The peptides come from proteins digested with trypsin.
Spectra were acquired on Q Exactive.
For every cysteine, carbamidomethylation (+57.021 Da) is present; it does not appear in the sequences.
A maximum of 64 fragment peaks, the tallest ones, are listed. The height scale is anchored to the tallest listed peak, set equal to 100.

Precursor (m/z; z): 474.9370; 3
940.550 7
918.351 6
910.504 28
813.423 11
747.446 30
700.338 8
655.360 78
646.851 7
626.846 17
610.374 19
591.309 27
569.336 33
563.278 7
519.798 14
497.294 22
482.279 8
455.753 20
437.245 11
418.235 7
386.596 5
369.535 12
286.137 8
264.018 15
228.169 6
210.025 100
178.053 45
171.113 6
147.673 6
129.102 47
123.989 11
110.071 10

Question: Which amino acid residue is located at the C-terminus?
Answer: It is lysine (K).

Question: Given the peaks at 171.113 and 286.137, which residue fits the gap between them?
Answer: A difference of 115.024 is observed; it matches aspartate (D), residue mass 115.027.

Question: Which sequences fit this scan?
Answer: IGDVKYHLGHRK [99%]

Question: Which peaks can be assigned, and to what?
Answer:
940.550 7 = ?
918.351 6 = ?
910.504 28 = y7
813.423 11 = b7
747.446 30 = y6
700.338 8 = ?
655.360 78 = y11^2
646.851 7 = y11-NH3^2
626.846 17 = y10^2
610.374 19 = y5
591.309 27 = ?
569.336 33 = y9^2
563.278 7 = ?
519.798 14 = y8^2
497.294 22 = y4
482.279 8 = ?
455.753 20 = y7^2
437.245 11 = y11^3
418.235 7 = y10^3
386.596 5 = ?
369.535 12 = ?
286.137 8 = b3
264.018 15 = ?
228.169 6 = internal VK
210.025 100 = ?
178.053 45 = ?
171.113 6 = b2
147.673 6 = ?
129.102 47 = y1-H2O
123.989 11 = ?
110.071 10 = Imm-H